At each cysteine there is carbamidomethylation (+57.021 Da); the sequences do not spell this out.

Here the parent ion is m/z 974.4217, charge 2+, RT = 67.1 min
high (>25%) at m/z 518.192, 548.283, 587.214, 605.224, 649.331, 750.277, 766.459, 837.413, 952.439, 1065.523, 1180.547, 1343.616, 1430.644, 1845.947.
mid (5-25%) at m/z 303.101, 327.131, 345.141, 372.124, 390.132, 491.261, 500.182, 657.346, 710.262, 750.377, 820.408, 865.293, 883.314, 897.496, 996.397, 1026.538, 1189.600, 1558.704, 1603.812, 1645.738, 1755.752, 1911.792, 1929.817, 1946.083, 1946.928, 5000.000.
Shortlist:
  [Acetyl]-MESQSYDIDSTTGGWTK - near certain
Mods: acetylation on the N-terminus; Elemental formula: C82H122N20O33S; Mass error: +4.3 ppm; Precursor neutral mass: 1946.829 Da
Peak annotations: 491.26 y4; 548.28 y5; 649.33 y6; 750.38 y7; 837.41 y8; 952.44 y9; 1065.52 y10; 1180.55 y11; 1343.62 y12; 1430.64 y13; 1558.70 y14; 1645.74 y15; 303.10 b2; 390.13 b3; 518.19 b4; 605.22 b5; 883.31 b7; 996.40 b8; 372.12 b3-18; 500.18 b4-18; 587.21 b5-18; 750.28 b6-18; 327.13 internal-ESQ-18; 345.14 internal-ESQ

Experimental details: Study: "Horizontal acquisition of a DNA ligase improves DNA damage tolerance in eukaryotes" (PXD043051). The sample comes from Adineta vaga. Experimental condition: material: whole animal soluble protein extract. Cleaved with trypsin. The spectra were recorded on timsTOF Pro.